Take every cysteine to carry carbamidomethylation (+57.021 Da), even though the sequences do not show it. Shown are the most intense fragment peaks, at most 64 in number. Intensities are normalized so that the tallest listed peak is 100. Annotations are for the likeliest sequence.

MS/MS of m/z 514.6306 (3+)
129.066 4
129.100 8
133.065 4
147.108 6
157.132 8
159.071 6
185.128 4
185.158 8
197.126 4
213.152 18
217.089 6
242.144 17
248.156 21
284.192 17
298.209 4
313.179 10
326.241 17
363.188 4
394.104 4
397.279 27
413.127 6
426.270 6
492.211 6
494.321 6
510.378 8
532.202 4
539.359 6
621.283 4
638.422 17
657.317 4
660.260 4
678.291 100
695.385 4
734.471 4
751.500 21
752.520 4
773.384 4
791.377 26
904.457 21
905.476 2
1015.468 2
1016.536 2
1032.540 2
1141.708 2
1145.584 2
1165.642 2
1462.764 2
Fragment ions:
248.156 y2
363.188 y3
621.283 y5
678.291 y6
791.377 y7
904.457 y8
1032.540 y9
1145.584 y10
326.241 b3
397.279 b4
638.422 b6
751.500 b7
129.100 y1-H2O
734.471 b7-NH3
157.132 int LA-CO
185.128 int LA
298.209 int LAL
426.270 int LALQ
Best hit: IVLALQILGEEDTK
Reliability: 0.99
Competing matches: n/a
Mods: none; Molecular formula: C69H120N16O23; Calculated mass: 1540.8712 Da; Precursor error: -0.8 ppm; Bond coverage: 9 of 13; Precursor neutral mass: 1540.870 Da

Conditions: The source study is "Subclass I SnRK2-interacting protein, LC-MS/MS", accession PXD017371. Taxon: Arabidopsis thaliana. Subclass I SnRK2-GFP or GFP-only expressing Arabidopsis seedlings were treated with mannitol and immunoprecipitated with anti-GFP beads to find interacting proteins. Identified by LC-MS/MS, with GFP-only plants as the control for nonspecific binders. Recorded for this sample: material: seedlings, GFP immunoprecipitate; extract: anti-GFP co-immunoprecipitation. Proteolysis: trypsin. Spectra from TripleTOF 5600.